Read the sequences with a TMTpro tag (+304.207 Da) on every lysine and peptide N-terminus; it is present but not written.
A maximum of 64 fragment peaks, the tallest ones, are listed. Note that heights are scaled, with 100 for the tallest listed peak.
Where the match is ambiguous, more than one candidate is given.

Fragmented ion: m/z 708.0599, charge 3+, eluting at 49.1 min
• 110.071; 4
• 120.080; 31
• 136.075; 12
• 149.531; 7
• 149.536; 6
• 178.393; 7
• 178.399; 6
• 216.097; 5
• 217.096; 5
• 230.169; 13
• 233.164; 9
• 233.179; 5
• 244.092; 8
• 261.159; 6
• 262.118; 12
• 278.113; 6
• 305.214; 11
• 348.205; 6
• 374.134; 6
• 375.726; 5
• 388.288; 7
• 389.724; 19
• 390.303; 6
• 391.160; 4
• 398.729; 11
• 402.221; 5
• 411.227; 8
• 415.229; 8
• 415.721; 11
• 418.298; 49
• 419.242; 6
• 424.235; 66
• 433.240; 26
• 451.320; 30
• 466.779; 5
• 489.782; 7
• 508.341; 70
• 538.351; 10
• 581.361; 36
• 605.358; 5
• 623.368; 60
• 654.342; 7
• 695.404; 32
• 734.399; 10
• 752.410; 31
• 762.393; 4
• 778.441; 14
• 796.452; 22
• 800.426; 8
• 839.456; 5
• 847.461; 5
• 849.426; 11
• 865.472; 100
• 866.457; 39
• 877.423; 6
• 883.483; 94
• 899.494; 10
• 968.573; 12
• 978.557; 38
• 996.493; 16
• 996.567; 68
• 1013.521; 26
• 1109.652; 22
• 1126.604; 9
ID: IYNTSIIFNEDGK
ID confidence: very high
Calculated mass: 2121.1603 Da; Matched intensity: 75%; Backbone bonds with an ion: 12 of 12; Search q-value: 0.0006; Taxon: Saccharomyces cerevisiae; Residues the ladder does not order: none
Peak identities: 120.08 immonium F, 136.08 immonium Y, 216.10 int NT, 233.16 int IF-28, 244.09 int NE, 261.16 int IF, 262.12 int FN, 278.11 int YN, 305.21 cleaved tag, 390.30 a1, 391.16 int FNE, 418.30 b1, 451.32 y1, 508.34 y2, 581.36 b2, 605.36 y3-18, 623.37 y3, 695.40 b3, 734.40 y4-18, 752.41 y4, 778.44 b4-18, 796.45 b4, 849.43 y5-17, 865.47 b5-18, 866.46 y5, 883.48 b5, 968.57 a6, 978.56 b6-18, 996.49 y6-17, 996.57 b6, 1013.52 y6, 1109.65 b7, 1126.60 y7

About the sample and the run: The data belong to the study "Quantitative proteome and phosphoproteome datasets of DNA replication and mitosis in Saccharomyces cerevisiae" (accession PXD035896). Organism of origin: Saccharomyces cerevisiae. The sample: strain: W303; material: cells; genotype: wild type; medium: YEPD (yeast extract, peptone, glucose); method: TMT isobaric labelling. The peptides come from proteins digested with trypsin. Ions fragmented via HCD.